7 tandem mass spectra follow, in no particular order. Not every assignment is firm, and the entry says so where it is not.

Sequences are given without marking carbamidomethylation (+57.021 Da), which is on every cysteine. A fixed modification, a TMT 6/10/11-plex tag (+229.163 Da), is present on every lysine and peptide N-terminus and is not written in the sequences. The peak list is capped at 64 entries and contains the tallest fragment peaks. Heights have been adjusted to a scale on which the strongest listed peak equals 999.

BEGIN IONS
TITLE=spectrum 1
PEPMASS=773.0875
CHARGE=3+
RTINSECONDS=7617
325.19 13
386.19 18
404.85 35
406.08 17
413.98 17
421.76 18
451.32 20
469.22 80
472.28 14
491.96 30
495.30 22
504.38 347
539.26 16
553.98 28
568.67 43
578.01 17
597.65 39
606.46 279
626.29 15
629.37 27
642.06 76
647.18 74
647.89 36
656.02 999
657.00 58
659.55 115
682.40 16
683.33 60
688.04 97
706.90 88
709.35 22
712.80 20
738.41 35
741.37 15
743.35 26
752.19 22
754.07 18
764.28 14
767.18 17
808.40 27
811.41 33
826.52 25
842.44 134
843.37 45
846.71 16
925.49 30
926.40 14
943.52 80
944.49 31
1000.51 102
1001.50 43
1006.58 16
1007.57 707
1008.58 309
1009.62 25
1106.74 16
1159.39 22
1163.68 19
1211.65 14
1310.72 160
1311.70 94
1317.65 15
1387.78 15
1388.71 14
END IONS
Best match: GAEAANVTGPGGVPVQGSKY (secure)
Modifications: only the fixed ones | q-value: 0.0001 | Specificity: one end was not made by the enzyme
Peak labels:
- 469.22: b3-H2O
- 504.38: y7++
- 553.98: y8++
- 606.46: b12++
- 629.37: b5
- 656.02: b13++
- 659.55: y11++
- 683.33: y4
- 688.04: y12++
- 738.41: y13++
- 743.35: b6
- 811.41: y5
- 842.44: b7
- 843.37: b7 isotope
- 925.49: b8-H2O
- 926.40: b8-H2O isotope
- 943.52: b8
- 944.49: b8 isotope
- 1000.51: b9
- 1001.50: b9 isotope
- 1007.57: y7
- 1008.58: y7 isotope
- 1211.65: b12
- 1310.72: b13
- 1311.70: b13 isotope

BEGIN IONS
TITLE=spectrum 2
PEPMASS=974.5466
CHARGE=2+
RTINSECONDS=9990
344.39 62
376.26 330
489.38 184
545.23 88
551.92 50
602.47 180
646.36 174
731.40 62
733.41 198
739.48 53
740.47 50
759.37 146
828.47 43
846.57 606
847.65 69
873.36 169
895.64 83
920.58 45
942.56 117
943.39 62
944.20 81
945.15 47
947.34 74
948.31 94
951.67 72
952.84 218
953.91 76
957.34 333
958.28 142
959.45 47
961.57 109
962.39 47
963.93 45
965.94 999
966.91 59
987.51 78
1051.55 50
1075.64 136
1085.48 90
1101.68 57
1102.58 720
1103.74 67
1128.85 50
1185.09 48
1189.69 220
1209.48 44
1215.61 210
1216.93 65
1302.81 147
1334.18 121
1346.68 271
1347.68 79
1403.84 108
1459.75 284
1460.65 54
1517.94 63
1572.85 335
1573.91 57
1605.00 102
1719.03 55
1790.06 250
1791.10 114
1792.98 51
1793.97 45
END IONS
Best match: NSNTLNNDIMLIK (secure)
Modifications: only the fixed ones | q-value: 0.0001 | Protein match: Serine protease 1 (PRSS1, P00760) | Specificity: one end was not made by the enzyme
Peak labels:
- 344.39: b1
- 376.26: y1
- 489.38: y2
- 545.23: b3
- 602.47: y3
- 646.36: b4
- 731.40: a5
- 733.41: y4
- 759.37: b5
- 828.47: y5-H2O
- 846.57: y5
- 847.65: y5 isotope
- 873.36: b6
- 961.57: y6
- 962.39: y6 isotope
- 965.94: precursor-H2O++
- 987.51: b7
- 1075.64: y7
- 1085.48: b8-NH3
- 1102.58: b8
- 1103.74: b8 isotope
- 1189.69: y8
- 1215.61: b9
- 1302.81: y9
- 1346.68: b10
- 1347.68: b10 isotope
- 1403.84: y10
- 1459.75: b11
- 1460.65: b11 isotope
- 1517.94: y11
- 1572.85: b12
- 1573.91: b12 isotope
- 1605.00: y12

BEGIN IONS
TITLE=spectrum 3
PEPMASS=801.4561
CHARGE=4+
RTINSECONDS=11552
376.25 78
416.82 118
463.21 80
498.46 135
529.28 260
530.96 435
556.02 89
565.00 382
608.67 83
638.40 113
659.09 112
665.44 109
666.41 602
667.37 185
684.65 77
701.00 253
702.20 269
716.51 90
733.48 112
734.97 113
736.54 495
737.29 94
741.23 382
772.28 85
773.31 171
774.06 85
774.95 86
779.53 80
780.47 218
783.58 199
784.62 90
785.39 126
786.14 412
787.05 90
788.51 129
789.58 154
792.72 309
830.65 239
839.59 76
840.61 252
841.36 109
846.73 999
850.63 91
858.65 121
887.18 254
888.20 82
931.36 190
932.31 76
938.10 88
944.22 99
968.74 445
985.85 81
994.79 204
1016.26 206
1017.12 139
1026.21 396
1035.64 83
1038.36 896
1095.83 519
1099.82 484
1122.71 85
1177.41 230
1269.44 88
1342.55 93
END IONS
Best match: SIVHPSYN(deam)SNTLNNDIMLIKLK (probable) or SIVHPSYNSN(deam)TLNNDIMLIKLK (outside chance)
Positional isomers that this scan does not fully resolve.
Modifications: deamidation on N8 | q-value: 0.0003 | Protein match: Serine protease 1 (PRSS1, P00760)
Peak labels (first sequence):
- 376.25: y1
- 529.28: b3
- 565.00: b8++
- 638.40: a4
- 659.09: y7++
- 665.44: b10++
- 666.41: b4
- 667.37: b4 isotope
- 772.28: b12++
- 785.39: y16+++
- 830.65: y10++
- 846.73: y3
- 850.63: b6
- 887.18: y11++
- 944.22: b15++
- 994.79: y13++
- 1038.36: y14++
- 1095.83: y15++
- 1122.71: b18++
- 1177.41: y16++
- 1269.44: y18++

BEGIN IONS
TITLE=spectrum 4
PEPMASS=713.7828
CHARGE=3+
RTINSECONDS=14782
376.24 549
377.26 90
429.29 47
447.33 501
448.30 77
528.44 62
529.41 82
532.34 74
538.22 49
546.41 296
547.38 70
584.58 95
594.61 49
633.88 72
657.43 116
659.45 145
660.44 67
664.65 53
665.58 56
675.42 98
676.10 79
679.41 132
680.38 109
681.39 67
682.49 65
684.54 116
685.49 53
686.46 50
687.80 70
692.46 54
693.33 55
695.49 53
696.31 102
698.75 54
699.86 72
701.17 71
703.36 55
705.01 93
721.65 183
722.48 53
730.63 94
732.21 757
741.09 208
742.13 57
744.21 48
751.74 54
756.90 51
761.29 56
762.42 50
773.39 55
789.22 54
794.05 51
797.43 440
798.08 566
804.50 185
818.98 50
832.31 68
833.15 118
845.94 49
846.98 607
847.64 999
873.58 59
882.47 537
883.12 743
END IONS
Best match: LVCGAGPIGIVTLLVAK (favoured)
Peak labels:
- 376.24: y1
- 377.26: y1 isotope
- 429.29: y2-H2O
- 447.33: y2
- 448.30: y2 isotope
- 529.41: y3-NH3
- 546.41: y3
- 547.38: y3 isotope
- 584.58: b10++
- 659.45: y4
- 660.44: y4 isotope
- 675.42: b12-H2O++
- 684.54: b12++
- 732.21: b13-H2O++ or y13-H2O++
- 741.09: b13++ or y13++
- 797.43: b14++
- 846.98: b15++
- 873.58: y6
- 882.47: b16++

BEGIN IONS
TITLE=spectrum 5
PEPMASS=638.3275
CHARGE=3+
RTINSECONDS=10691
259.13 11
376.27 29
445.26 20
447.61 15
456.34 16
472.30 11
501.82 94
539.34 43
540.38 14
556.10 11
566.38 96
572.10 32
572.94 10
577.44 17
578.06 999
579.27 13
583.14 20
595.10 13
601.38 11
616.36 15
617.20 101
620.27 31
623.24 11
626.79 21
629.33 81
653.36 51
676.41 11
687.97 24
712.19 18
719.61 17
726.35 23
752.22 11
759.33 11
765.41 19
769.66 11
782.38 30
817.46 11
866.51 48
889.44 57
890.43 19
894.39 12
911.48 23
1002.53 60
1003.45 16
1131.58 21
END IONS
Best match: GYFEYIEENKY (probable)
Modifications: only the fixed ones | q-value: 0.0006 | Protein match: Heterogeneous nuclear ribonucleoprotein U (Hnrnpu, Q6IMY8) | Specificity: one end was not made by the enzyme
Peak labels:
- 445.26: b5++
- 501.82: b6++
- 539.34: y2
- 540.38: y2 isotope
- 566.38: b7++
- 578.06: b10+++
- 653.36: y3
- 687.97: b9++
- 726.35: b4
- 782.38: y4
- 866.51: b10++
- 889.44: b5
- 890.43: b5 isotope
- 911.48: y5
- 1002.53: b6
- 1003.45: b6 isotope
- 1131.58: b7

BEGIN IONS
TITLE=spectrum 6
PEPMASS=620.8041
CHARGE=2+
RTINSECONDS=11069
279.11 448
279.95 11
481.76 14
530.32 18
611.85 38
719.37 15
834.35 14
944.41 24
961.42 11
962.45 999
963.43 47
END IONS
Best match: DFNLDGAPY (probable)
Modifications: only the fixed ones | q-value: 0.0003 | Specificity: one end was not made by the enzyme
Peak labels:
- 279.11: y2
- 611.85: precursor-H2O++
- 719.37: b4
- 834.35: b5
- 944.41: b7-H2O
- 962.45: b7
- 963.43: b7 isotope

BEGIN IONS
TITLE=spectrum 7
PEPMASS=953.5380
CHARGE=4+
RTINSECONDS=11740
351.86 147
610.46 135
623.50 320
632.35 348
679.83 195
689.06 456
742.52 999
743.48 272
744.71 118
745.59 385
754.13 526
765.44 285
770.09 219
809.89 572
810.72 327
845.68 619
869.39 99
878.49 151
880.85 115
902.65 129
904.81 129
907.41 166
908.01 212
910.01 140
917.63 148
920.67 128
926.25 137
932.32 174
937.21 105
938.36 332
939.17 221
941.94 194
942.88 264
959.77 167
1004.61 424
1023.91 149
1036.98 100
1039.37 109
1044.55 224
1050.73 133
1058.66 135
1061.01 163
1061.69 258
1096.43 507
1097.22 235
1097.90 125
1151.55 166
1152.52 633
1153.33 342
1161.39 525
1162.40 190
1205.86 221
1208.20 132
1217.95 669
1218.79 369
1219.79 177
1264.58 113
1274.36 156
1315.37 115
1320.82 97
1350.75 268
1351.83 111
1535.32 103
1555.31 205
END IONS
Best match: KDGSASGTTLLEALDCILPPTRPTDKPLR as its M+1 isotope (probable)
Modifications: only the fixed ones
Peak labels:
- 351.86: b2++
- 632.35: b9++
- 689.06: b10++
- 742.52: y4
- 743.48: y4 isotope
- 745.59: b11++
- 754.13: y11++
- 809.89: b12++
- 845.68: b13++
- 917.63: b5
- 959.77: b15++
- 1004.61: b6 or y15++
- 1023.91: b25+++
- 1036.98: y27+++
- 1044.55: b7-NH3
- 1061.01: y16++
- 1061.69: b7
- 1096.43: b17++ or y17++
- 1152.52: b18++
- 1161.39: y18++
- 1217.95: y19++
- 1274.36: y20++
- 1555.31: y27++

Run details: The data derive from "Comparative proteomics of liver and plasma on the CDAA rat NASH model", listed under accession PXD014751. The sample is from Rattus norvegicus. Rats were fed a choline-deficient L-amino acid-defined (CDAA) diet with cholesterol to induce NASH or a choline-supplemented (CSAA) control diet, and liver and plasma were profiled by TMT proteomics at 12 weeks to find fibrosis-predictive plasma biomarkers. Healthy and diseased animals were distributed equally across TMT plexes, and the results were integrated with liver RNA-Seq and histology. Experimental condition: strain: Han Wistar (RjHan:WI); time: 12 weeks on diet; diet: CDAA and CSAA animals mixed in one TMT plex. The proteins had been digested by trypsin. Spectra were recorded on Orbitrap Fusion Lumos using CID fragmentation. Expect fragment mass errors of up to 0.5 m/z.